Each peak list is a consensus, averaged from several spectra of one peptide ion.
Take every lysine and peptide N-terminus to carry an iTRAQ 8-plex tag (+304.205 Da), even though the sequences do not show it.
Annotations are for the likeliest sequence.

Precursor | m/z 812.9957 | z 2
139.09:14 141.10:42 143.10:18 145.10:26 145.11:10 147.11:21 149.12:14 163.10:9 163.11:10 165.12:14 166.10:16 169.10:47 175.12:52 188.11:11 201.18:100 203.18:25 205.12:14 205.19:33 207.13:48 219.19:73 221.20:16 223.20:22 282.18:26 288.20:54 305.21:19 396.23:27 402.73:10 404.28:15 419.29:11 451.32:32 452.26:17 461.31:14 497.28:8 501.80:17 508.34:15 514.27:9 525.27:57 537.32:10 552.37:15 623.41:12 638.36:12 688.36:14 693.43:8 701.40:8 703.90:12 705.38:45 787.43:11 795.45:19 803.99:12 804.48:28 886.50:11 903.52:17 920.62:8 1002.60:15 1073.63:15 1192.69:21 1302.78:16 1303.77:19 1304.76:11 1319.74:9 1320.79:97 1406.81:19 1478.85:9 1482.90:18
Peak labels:
- y1, 451.32
- y2, 552.37
- y3, 623.41
- y6, 920.62
- b1, 461.31
- b3, 705.38
- b4 2+, 402.73
- b5, 903.52
- b5 2+, 452.26
- b6, 1002.60
- b6 2+, 501.80
- b7, 1073.63
- b7 2+, 537.32
- b3-NH3, 688.36
- b4-NH3, 787.43
- b5-NH3, 886.50
- parent-H2O 2+, 803.99
- intact tag, 305.21
Top hit: REDVVVATK - near certain, 99%
Calculated monoisotopic mass: 1623.9769 Da
Protein: 1-deoxyxylulose-5-phosphate synthase YajO (yajO, P77735)
Location: 80-88
Order not fixed by the main ion series: E2-D3

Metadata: The sample was prepared from Escherichia coli. Frag. method: HCD.